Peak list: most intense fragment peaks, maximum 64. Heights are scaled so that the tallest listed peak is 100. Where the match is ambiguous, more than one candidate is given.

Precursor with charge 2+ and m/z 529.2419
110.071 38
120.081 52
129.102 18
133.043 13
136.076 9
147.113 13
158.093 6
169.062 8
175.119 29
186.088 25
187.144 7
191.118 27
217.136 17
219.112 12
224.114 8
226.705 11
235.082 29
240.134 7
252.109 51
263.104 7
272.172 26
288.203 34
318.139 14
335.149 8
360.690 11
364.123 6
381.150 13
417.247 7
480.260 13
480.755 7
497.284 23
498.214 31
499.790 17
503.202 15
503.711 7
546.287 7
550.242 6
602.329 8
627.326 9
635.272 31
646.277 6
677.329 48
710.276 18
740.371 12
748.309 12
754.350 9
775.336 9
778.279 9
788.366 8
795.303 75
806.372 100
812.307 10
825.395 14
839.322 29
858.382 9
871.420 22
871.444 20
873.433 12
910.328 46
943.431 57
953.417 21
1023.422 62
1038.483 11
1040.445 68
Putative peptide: NHEMEEIR - firm
Mods: none | Calculated mass: 1056.4658 Da | Matched intensity: 32% | Bond coverage: 7 of 7 | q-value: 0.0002 | Neutral mass: 1056.469 Da
Matched peaks: 175.119 is y1, 288.203 is y2, 417.247 is y3, 546.287 is y4, 677.329 is y5, 806.372 is y6, 943.431 is y7, 252.109 is b2, 381.150 is b3, 158.093 is y1-NH3, 788.366 is y6-H2O, 235.082 is b2-NH3, 364.123 is b3-NH3, 224.114 is a2, 110.071 is immonium H

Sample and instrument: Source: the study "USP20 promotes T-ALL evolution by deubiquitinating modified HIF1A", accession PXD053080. Sample origin: Homo sapiens. The study asks which substrates the deubiquitinase USP20 binds in T-cell acute lymphoblastic leukemia, with HIF1A as the candidate. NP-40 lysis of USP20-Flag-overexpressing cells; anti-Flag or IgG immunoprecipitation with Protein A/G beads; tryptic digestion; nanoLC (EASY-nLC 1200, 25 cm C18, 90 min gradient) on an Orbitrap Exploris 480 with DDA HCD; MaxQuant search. Conditions of this sample: material: cell lysate immunoprecipitate; genotype: USP20-Flag overexpression; treatment: anti-Flag (USP20-Flag) pull-down. Digestion was done with trypsin. MS/MS acquired on Orbitrap Exploris 480. Fragment peaks have been charge-reduced to 1+ wherever their charge could be determined.